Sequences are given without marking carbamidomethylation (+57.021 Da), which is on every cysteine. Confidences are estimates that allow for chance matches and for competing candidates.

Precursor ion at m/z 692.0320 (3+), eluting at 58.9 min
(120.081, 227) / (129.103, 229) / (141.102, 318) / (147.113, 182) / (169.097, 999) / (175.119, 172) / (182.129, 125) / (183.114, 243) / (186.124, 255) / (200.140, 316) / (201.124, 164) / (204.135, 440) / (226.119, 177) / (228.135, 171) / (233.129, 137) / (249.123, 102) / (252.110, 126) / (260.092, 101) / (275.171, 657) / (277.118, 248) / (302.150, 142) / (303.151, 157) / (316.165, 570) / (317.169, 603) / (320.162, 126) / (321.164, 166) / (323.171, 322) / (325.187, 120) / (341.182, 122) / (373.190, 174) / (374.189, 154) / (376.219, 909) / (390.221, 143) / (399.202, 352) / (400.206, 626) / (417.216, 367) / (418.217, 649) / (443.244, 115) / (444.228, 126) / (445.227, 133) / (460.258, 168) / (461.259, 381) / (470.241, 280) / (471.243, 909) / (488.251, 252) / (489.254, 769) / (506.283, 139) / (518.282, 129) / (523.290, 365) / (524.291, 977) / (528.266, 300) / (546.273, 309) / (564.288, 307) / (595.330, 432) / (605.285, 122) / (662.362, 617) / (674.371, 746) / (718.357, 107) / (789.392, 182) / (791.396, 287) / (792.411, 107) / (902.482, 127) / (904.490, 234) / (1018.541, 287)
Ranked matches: {"QVQHELALHNIEPVQYR": "90%"}
Calculated monoisotopic mass: 2073.0756 Da; Matched intensity: 16%; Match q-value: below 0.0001; Protein match: Ribosomal RNA small subunit methyltransferase G (gidB, B4F0D9); Location: 110-126; Organism: Proteus mirabilis; Order not shown by the fragments: Q1-V2, Q3-L8, P13-Y16
Annotation:
* 175.119 = y1
* 200.140 = a2
* 228.135 = b2
* 323.171 = y5-17(2+)
* 444.228 = y7-17(2+)
* 460.258 = b8(2+)
* 662.362 = y5
* 718.357 = b6-17
* 789.392 = b7-17
* 791.396 = y6
* 902.482 = b8-17
* 904.490 = y7
* 1018.541 = y8

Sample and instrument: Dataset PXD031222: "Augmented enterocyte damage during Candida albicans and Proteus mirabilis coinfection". The study covers Candida albicans and Proteus mirabilis HI4320. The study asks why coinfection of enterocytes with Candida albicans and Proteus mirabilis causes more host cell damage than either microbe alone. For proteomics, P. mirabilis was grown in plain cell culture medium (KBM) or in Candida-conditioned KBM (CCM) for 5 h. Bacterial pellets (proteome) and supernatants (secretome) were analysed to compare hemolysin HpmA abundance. The sample: strain: HI4320; medium: KBM cell culture medium; treatment: none (unconditioned medium); time: 5 h. Digestion of the proteins employed trypsin. Tandem mass spectra were obtained on Q Exactive HF.